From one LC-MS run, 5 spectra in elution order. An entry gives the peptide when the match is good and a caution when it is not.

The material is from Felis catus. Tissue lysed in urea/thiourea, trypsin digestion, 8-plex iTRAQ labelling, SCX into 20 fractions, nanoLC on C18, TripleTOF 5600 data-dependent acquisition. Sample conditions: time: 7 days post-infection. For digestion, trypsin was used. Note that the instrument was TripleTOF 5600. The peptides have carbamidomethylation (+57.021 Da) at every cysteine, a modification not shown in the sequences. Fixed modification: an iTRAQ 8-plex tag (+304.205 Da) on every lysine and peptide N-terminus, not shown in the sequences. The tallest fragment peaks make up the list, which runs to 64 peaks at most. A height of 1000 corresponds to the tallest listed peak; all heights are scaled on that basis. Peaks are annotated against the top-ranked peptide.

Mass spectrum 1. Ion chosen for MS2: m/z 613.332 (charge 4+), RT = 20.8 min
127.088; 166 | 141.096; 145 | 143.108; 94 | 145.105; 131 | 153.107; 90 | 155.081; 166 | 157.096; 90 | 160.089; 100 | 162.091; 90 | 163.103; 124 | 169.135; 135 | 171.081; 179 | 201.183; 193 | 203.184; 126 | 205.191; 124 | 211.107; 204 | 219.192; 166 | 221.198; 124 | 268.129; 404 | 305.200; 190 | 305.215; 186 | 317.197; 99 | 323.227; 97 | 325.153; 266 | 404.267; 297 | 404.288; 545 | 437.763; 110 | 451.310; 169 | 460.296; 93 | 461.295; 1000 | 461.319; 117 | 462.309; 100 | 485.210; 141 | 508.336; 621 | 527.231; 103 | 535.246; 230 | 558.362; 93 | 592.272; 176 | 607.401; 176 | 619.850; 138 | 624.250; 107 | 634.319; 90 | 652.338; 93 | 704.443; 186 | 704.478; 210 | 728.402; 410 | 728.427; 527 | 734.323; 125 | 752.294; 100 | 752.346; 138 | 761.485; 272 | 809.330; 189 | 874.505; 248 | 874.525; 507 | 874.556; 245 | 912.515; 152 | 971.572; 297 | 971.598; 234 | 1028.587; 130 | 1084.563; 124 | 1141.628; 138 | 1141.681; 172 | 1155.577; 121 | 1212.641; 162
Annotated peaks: no assignments
Matches: none found

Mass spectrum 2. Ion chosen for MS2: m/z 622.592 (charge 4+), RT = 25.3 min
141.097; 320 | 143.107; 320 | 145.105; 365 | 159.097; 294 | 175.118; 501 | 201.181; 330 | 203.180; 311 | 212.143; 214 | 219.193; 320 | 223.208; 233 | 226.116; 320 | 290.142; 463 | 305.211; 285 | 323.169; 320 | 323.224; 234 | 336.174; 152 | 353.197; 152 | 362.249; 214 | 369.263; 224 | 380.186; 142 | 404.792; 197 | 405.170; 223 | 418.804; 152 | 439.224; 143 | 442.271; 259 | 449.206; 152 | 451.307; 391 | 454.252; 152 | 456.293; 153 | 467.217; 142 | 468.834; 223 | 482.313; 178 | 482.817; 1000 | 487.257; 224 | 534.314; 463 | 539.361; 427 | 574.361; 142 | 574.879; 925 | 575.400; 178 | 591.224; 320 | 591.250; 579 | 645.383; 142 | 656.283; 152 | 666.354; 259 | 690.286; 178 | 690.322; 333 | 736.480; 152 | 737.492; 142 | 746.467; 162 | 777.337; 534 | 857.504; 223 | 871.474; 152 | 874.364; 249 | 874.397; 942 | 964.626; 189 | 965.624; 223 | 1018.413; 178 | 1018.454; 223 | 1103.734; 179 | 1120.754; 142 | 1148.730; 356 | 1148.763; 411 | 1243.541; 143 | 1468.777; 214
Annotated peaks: no assignments
Matches: no confident match

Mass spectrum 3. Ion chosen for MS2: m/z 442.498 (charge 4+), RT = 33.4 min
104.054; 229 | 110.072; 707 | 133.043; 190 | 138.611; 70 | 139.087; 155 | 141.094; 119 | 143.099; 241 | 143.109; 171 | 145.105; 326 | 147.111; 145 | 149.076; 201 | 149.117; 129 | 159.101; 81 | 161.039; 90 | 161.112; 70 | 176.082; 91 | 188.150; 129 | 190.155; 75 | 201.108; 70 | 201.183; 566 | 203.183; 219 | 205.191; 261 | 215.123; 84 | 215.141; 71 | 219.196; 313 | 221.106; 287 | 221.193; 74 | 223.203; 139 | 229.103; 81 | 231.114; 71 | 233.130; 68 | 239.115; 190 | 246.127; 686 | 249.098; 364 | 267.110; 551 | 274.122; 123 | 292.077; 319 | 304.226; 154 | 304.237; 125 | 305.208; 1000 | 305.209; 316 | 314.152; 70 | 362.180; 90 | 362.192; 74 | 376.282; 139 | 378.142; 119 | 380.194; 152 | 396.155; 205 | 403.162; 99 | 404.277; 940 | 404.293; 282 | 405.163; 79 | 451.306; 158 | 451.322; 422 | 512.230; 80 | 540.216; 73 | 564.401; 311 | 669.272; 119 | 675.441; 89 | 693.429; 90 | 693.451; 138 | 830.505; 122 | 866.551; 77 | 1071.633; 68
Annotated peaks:
451.322,y1
564.401,y2
693.451,y3
830.505,y4
404.277,b1
675.441,y3-18
376.282,a1
362.180,IEH-18 internal
378.142,EHE-18 internal
380.194,IEH internal
396.155,EHE internal
403.162,CIE internal
405.163,MCI internal
104.054,Imm-M
110.072,Imm-H
133.043,Imm-C(cam)
Matches:
  VMCIEHEIK (leaning)

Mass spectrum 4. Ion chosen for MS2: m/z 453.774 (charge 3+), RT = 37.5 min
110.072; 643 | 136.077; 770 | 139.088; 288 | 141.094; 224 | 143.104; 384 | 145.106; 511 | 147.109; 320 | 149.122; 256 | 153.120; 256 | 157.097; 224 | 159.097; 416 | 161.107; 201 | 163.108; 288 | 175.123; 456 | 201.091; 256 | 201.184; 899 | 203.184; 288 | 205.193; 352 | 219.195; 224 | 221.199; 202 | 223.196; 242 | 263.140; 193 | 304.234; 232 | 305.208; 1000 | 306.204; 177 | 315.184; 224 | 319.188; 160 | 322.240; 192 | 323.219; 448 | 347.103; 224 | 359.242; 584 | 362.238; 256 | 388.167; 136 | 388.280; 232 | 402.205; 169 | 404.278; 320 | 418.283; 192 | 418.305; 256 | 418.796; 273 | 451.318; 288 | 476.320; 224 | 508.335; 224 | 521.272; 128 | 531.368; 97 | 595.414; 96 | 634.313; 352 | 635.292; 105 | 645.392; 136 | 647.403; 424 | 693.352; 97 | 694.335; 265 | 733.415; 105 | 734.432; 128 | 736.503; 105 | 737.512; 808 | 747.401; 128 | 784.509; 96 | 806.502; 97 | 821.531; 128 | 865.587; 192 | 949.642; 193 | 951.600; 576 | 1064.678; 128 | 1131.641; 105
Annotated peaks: no assignments
Matches: unknown

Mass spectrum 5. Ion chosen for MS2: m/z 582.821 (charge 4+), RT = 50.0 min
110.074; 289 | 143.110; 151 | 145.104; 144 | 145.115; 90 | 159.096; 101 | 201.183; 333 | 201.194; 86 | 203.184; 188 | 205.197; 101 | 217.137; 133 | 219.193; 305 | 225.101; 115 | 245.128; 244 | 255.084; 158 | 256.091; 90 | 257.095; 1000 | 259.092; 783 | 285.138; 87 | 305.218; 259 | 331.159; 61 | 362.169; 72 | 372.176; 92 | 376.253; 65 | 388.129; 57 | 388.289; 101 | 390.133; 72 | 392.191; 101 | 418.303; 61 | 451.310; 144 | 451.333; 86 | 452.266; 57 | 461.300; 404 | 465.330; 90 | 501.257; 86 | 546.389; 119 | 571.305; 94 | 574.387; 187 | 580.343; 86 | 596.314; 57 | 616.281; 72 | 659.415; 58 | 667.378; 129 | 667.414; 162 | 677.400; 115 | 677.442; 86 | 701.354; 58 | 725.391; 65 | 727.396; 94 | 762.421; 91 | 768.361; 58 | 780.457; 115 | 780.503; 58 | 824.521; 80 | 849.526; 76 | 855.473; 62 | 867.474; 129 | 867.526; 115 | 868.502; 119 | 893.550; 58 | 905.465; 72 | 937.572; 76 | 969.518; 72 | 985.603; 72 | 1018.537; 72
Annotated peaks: no assignments
Matches: unassigned